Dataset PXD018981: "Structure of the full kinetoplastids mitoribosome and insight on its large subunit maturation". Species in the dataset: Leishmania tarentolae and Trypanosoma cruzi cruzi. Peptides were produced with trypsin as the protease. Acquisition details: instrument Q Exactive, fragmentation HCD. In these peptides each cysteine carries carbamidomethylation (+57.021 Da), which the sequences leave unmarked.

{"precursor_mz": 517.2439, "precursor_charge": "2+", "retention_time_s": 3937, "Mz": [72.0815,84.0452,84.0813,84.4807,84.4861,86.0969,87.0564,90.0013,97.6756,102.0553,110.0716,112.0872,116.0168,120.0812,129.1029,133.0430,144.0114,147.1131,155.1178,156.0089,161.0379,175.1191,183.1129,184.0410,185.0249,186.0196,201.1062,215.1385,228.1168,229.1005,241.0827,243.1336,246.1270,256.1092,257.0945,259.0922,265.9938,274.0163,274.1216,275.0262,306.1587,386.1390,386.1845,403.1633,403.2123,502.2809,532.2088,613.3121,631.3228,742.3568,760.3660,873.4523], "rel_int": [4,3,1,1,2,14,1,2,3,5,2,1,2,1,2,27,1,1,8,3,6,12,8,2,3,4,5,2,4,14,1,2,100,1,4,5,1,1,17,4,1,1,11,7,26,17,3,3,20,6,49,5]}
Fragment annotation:
y1+ +R: 175.1191
y2+ +M: 306.1587
y3+ +P: 403.2123
y4+ +V: 502.2809
y5+ +E: 631.3228
y6+ +E: 760.3660
y7+ +L: 873.4523
b2+ +CL: 274.1216
b3+ +E: 403.1633
b4+ +E: 532.2088
y3-NH3+: 386.1845
y4-NH3++: 243.1336
y5-H2O+: 613.3121
y6-H2O+: 742.3568
b2-H2O+: 256.1092
a1+: 133.0430
a2+: 246.1270
int(PM-CO): 201.1062
int(PM): 229.1005
int(EE-H2O): 241.0827
int(EE): 259.0922
imm V: 72.0815
imm E-H2O: 84.0452
imm L/I: 86.0969
imm E: 102.0553
imm R-NH3: 112.0872
Peptide call: CLEEVPMR
ID confidence: near certain, 99%
Alternative assignments: none close
Molecular formula: C42H72N12O14S2
Precursor mass error: +0.0 ppm
Explained intensity: 84%
Bond coverage: 7 of 7
Protein's organism: Leishmania tarentolae
Order not fixed by the main ion series: none